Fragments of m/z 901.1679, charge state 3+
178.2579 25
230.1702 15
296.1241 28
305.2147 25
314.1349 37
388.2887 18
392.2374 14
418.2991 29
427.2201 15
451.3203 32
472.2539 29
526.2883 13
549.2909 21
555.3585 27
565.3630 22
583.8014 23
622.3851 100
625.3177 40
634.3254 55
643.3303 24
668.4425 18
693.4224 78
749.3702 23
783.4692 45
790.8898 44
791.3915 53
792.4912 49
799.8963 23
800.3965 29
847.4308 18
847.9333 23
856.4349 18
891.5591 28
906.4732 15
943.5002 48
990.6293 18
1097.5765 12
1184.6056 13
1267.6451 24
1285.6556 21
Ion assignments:
internal-TPD-H2O: 296.1241
tag ion: 305.2147
internal-TPD: 314.1349
b4++: 392.2374
b1: 418.2991
internal-PDTI: 427.2201
y1: 451.3203
b5++: 472.2539
internal-PDTIV: 526.2883
b7++: 549.2909
b2: 555.3585
y2: 565.3630
b8-H2O++: 583.8014
y3: 622.3851
b9-H2O++: 634.3254
b9++: 643.3303
b3: 668.4425
y4: 693.4224
b11++: 749.3702
b4: 783.4692
b12-H2O++: 790.8898
b12-H2O++ isotope: 791.3915
y5: 792.4912
b12++: 799.8963
b12++ isotope: 800.3965
b13-H2O++: 847.4308
b13-H2O++ isotope: 847.9333
b13++: 856.4349
y6: 891.5591
b5: 943.5002
y7: 990.6293
b7: 1097.5765
b8: 1184.6056
b9-H2O: 1267.6451
b9: 1285.6556
Top hit: [TMTpro]-IHLDC[Carbamidomethyl]PGSTPDTIVVVAGNK[TMTpro]
Estimated probability: 99%
Mods: a TMTpro tag on the N-terminus, carbamidomethylation on C5 and a TMTpro tag on K20
Molecular formula: C106[13C]14H199N27[15N]4O36S
Monoisotopic mass: 2700.4766 Da
Backbone bonds with an ion: 17 of 19
Protein: Myosin-binding protein C, cardiac-type (Mybpc3, Q3UIK0)
Taxon: Mus musculus
Precursor neutral mass: 2700.482 Da

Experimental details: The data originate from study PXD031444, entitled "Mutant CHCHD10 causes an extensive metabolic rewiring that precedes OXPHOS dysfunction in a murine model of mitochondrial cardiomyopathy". The sample was obtained from Mus musculus. Sample details: material: heart. Protease: trypsin. The fragmentation method was HCD, and the measurements were made on Orbitrap Fusion Lumos.